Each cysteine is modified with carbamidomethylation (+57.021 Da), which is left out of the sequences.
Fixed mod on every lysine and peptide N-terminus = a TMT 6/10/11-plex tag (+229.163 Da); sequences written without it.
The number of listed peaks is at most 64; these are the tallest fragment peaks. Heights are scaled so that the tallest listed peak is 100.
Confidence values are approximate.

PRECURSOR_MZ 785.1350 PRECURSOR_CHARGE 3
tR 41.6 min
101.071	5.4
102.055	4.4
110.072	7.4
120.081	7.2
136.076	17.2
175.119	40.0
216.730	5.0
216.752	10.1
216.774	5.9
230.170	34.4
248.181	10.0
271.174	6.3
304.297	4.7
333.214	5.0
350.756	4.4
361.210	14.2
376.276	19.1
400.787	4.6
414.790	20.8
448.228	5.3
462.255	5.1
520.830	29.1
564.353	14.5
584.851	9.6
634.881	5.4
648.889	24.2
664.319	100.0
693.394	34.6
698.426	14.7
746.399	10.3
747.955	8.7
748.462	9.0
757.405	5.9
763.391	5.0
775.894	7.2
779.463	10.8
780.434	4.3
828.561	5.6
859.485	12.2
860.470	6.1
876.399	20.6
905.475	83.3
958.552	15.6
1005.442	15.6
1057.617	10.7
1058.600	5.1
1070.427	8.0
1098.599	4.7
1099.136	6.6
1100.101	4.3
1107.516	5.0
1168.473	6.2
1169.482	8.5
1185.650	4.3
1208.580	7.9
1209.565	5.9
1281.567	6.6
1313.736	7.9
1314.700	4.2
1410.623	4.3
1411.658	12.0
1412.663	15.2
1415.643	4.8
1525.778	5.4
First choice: KLQPDQQVVINCAIIR (high)
Mods: only the fixed ones
Molecular formula: C98[13C]8H183N27[15N]2O28S
Calculated mass: 2352.3717 Da
Intensity explained: 33%
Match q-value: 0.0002
Order not fixed by the main ion series: K1-L2, P4-D5, N11-I15
Peak labels:
mz,ion
175.119,y1
746.399,y6
859.485,y7
958.552,y8
1057.617,y9
1313.736,y11
350.756,b2^2+
414.790,b3^2+
520.830,b5^2+
584.851,b6^2+
648.889,b7^2+
698.426,b8^2+
747.955,b9^2+
271.174,y2-NH3
779.463,parent-NH3^3+
101.071,immonium Q
230.170,tag ion
748.462,b9^2+ iso1

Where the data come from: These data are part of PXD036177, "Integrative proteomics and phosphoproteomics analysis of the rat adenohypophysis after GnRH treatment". Taxonomy: Rattus norvegicus. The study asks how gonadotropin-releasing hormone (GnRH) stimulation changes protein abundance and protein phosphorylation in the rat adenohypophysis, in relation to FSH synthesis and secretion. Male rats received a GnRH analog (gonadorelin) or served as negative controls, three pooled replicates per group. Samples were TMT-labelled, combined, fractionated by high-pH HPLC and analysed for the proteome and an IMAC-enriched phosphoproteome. The sample: material: adenohypophysis; multiplexed conditions: negative control and GnRH (gonadorelin) treated. Enzyme used for proteolysis: trypsin. Recorded with HCD fragmentation (instrument: Q Exactive HF).